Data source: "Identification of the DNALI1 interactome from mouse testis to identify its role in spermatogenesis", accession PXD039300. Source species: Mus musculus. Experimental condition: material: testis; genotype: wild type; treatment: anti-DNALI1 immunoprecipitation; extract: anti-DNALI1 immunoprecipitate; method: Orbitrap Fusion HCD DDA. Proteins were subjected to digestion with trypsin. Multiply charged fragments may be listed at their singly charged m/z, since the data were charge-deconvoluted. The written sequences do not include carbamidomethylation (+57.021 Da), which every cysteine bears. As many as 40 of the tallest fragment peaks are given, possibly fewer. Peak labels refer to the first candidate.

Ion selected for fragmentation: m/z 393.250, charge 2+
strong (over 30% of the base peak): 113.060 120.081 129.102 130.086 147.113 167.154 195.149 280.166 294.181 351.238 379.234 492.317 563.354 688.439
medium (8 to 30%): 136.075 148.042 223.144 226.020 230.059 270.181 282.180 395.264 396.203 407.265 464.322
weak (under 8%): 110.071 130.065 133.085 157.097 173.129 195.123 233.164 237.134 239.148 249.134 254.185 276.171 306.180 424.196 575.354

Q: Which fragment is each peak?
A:
y1 +K: 147.113
y2 +F: 294.181
y3 +L: 407.265
y5 +PA: 575.354
y6 +L: 688.439
b4: 379.234
b5 +L: 492.317
y1-H2O: 129.102
y1-NH3: 130.086
y2-H2O: 276.171
a4: 351.238
a5: 464.322
int(LPA): 282.180
int(LPAL): 395.264
F immonium: 120.081

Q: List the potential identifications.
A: {"PLPALFK": 0.98}

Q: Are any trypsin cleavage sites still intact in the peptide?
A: Zero missed sites.

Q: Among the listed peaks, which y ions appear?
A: y1, y2, y3, y5 and y6.

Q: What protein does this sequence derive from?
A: Alpha-2-antiplasmin (Serpinf2, Q61247), residues 45 to 51.

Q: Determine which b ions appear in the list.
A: b4 and b5.